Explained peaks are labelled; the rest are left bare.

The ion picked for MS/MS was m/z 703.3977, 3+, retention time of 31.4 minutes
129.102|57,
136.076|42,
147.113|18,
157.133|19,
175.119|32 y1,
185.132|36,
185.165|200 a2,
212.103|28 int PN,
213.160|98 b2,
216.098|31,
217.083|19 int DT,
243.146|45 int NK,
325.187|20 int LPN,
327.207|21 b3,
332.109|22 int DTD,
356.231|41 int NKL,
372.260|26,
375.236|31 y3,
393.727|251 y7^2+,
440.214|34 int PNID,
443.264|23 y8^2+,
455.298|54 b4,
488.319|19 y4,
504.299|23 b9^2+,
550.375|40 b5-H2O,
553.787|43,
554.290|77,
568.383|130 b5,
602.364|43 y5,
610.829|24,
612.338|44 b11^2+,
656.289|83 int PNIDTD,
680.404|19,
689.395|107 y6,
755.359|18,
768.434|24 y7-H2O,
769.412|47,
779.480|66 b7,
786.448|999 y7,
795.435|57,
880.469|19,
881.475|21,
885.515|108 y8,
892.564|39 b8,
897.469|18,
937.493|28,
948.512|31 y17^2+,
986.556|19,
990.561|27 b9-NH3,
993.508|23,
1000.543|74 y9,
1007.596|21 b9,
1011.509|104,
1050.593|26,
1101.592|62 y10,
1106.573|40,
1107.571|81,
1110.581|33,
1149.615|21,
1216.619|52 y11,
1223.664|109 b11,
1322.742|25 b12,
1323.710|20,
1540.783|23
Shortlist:
- LVNKLPNIDTDVPSNLSIR	99%
Modifications: none; Elemental formula: C92H158N26O30; Calculated monoisotopic mass: 2107.1637 Da; Matched intensity: 75%; Bond coverage: 15 of 18; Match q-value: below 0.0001; Protein: Gliding motility protein SprA N-terminal domain-containing protein (Celly_1877, F0RCK3); Residues: 821-839; Protein's organism: Cellulophaga lytica; Stretches of unproven order: L1-V2, P6-N7, S17-I18

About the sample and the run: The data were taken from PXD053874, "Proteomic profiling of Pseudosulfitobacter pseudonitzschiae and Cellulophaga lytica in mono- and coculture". The study covers Cellulophaga lytica and Pseudosulfitobacter pseudonitzschiae. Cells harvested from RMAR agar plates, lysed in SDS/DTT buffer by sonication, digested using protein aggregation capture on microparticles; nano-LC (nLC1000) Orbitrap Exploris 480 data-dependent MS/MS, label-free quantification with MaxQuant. The protease used was trypsin. Spectra from Orbitrap Exploris 480, fragmentation method HCD.